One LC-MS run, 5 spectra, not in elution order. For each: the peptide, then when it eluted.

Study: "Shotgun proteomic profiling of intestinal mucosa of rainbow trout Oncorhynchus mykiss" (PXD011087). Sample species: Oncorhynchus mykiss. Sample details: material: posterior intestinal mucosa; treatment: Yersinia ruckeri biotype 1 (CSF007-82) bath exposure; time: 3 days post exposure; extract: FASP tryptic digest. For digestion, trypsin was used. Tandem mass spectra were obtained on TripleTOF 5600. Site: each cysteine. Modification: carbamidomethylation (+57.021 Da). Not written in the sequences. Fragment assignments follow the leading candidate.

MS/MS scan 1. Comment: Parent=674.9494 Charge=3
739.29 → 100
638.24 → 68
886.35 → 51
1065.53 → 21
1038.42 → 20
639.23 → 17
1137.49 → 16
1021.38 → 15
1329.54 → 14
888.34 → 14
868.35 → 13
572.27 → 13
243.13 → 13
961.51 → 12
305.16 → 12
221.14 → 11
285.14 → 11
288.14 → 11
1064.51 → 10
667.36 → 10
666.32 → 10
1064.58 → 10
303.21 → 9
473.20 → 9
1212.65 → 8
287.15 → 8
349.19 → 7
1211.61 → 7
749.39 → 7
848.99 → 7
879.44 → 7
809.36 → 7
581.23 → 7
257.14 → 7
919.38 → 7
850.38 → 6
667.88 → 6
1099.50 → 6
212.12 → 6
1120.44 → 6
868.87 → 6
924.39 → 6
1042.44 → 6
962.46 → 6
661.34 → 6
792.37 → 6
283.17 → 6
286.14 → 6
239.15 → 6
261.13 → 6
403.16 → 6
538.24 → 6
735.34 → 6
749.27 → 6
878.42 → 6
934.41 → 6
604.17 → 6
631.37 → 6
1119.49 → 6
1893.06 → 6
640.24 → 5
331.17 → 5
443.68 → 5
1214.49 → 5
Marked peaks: b2 at 288.14, b3 at 403.16, y7++ at 443.68, y4 at 581.23, y5 at 638.24, y6 at 739.29, b6 at 809.36, y15++ at 868.35, y7 at 886.35, b7 at 924.39, b9-NH3 at 1021.38, b9 at 1038.42, y9 at 1042.44, b10-H2O at 1119.49, b10-NH3 at 1120.44, b10 at 1137.49, y11 at 1214.49, y12 at 1329.54
Candidate: WTDYKDDGGVFTGCMDR
Reliability: very strong, 99%
Elution time: 51.6 minutes

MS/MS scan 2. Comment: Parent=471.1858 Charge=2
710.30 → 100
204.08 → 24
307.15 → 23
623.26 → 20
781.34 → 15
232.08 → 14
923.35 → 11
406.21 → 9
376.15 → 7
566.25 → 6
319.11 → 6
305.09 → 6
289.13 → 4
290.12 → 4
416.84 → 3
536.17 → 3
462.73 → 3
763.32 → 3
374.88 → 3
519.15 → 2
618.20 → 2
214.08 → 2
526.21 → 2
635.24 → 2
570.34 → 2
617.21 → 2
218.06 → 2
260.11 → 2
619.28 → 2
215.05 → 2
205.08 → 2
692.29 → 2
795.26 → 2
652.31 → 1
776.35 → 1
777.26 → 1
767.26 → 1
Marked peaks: a2 at 204.08, internal-GC at 218.06, b2 at 232.08, internal-CV at 260.11, y2-NH3 at 290.12, internal-SGC at 305.09, y2 at 307.15, b3 at 319.11, y3 at 406.21, b5 at 536.17, y4 at 566.25, b6-H2O at 617.21, y5 at 623.26, b6 at 635.24, y6-H2O at 692.29, y6 at 710.30, y7-H2O at 763.32, b7-H2O at 777.26, y7 at 781.34, b7 at 795.26
Candidate: CASGCVCK
Reliability: very strong, 99%
Elution time: 9.0 minutes

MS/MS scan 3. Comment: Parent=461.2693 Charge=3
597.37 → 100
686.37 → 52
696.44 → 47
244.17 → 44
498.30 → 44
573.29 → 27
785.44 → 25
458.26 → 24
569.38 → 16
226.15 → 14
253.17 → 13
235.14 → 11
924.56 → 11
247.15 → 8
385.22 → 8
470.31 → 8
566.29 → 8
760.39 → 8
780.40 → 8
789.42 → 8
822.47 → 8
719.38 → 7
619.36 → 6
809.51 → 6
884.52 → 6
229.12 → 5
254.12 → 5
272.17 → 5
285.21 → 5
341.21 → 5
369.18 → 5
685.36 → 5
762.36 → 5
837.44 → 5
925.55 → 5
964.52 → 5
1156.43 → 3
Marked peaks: y2-H2O at 226.15, y2 at 244.17, b2-NH3 at 253.17, b3 at 385.22, y4 at 458.26, a4 at 470.31, b4 at 498.30, y5 at 573.29, b5 at 597.37, y6 at 686.37, b6 at 696.44, y7 at 785.44, b7 at 809.51, y8 at 884.52, b8 at 924.56
Candidate: LRDIVVLDVDPK
Reliability: strong, 90%
Elution time: 54.0 minutes

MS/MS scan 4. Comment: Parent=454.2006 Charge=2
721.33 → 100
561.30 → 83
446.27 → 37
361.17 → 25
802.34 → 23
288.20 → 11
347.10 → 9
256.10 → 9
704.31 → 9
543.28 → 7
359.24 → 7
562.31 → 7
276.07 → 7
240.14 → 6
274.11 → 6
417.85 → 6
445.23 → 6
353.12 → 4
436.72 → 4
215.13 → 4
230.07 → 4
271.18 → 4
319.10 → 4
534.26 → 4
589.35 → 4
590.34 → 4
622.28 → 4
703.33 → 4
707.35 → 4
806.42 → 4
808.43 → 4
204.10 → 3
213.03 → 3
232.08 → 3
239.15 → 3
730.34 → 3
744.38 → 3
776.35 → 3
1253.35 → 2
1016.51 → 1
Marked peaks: y2-NH3 at 271.18, y2 at 288.20, a3 at 319.10, y3 at 359.24, y6++ at 361.17, y4 at 446.27, y5-H2O at 543.28, y5 at 561.30, y6-NH3 at 704.31, y6 at 721.33
Candidate: DACDSALR
Reliability: very strong, 99%
Elution time: 19.1 minutes

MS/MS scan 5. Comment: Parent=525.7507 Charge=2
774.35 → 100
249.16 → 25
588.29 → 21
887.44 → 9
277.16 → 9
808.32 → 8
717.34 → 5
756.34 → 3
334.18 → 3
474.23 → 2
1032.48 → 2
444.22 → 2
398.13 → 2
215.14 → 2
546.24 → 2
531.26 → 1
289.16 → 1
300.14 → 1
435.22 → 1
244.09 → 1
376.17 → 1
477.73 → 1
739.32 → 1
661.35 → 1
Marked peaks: a2 at 249.16, b2 at 277.16, y2 at 289.16, b3 at 334.18, y9++ at 444.22, y5 at 531.26, y6 at 588.29, y7 at 717.34, y8-H2O at 756.34, y8 at 774.35, y9 at 887.44
Candidate: YLGEGGNANR
Reliability: very strong, 99%
Elution time: 20.7 minutes